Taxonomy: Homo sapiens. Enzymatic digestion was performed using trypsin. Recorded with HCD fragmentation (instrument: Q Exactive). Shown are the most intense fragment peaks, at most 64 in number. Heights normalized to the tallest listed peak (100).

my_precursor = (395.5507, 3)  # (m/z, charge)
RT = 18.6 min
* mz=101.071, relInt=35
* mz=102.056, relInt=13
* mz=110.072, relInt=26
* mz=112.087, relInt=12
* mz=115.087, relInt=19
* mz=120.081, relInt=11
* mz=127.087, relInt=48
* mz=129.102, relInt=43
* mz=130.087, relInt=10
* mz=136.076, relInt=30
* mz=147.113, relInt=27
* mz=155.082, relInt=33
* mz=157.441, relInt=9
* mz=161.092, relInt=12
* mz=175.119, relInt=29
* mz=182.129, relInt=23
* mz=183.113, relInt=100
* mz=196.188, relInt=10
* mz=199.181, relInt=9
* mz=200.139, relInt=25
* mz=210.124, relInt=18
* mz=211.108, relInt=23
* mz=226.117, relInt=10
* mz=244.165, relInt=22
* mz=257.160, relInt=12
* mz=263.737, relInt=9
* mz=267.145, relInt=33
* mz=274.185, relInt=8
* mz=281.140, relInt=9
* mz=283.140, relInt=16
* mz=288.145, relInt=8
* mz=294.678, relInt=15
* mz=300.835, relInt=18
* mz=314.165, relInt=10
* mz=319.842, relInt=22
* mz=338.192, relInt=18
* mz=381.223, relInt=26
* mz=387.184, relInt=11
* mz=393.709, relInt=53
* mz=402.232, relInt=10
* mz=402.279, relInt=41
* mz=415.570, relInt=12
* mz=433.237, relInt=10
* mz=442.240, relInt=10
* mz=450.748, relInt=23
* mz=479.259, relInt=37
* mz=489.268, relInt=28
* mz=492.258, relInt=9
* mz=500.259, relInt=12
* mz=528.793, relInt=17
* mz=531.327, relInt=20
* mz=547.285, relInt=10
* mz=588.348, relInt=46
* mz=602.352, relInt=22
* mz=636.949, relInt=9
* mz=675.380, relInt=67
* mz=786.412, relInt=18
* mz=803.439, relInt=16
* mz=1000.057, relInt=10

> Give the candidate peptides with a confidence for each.
QVGPQSGEVRK
Chance of being right: 99%

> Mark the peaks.
675.380	y6
393.709	y7-NH3++
127.087	int GP-CO
588.348	y5
129.102	y1-H2O
402.279	y3
479.259	y9++
101.071	a1
155.082	int GP
267.145	b3-H2O
147.113	y1
200.139	a2
211.108	b2-NH3
450.748	y8++
319.842	y9+++
531.327	y4
786.412	y7-NH3
210.124	b2-H2O
338.192	y6++
300.835	y8+++
528.793	y10++
803.439	y7
283.140	int GPQ
294.678	y5++
102.056	immonium E
112.087	immonium R-NH3
257.160	a3
442.240	y8-NH3++
130.087	y1-NH3
226.117	int PQ
492.258	b5-H2O